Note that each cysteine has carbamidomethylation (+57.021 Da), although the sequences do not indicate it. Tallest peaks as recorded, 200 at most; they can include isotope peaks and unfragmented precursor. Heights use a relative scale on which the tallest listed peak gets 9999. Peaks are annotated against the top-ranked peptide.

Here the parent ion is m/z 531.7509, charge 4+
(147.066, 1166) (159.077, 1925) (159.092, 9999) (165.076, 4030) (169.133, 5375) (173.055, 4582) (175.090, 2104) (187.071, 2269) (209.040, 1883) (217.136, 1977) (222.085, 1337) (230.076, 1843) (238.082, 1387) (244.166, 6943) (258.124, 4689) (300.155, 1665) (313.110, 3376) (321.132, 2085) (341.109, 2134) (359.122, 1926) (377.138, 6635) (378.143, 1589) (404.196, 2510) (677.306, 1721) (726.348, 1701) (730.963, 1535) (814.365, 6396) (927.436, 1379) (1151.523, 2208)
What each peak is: immonium W (159.092) | y2+ (244.166) | y6+ (814.365) | AW internal (258.124) | b2+ (173.055) | y3+ (404.196) | GE internal (187.071) | y9+ (1151.523) | b4-H2O+ (341.109) | b4+ (359.122) | GE-CO internal (159.077) | b3+ (230.076) | y5+ (677.306) | GEI internal (300.155) | y7+ (927.436)
Best hit: GDGEIMAWISHIHCICPK, 0.99
PTMs: only the fixed ones | Calculated monoisotopic mass: 2122.9751 Da | Bonds covered: 9 of 17 | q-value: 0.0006 | Source protein: SLPTX11 (A0A646QDL6)

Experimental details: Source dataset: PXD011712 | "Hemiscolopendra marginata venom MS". Biological source: Hemiscolopendra marginata. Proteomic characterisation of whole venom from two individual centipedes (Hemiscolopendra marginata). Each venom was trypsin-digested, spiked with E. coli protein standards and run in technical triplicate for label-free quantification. Conditions of this sample: material: whole venom; treatment: spiked with E. coli protein standards. Proteins were proteolysed with trypsin. Mass spectrometer: Q Exactive.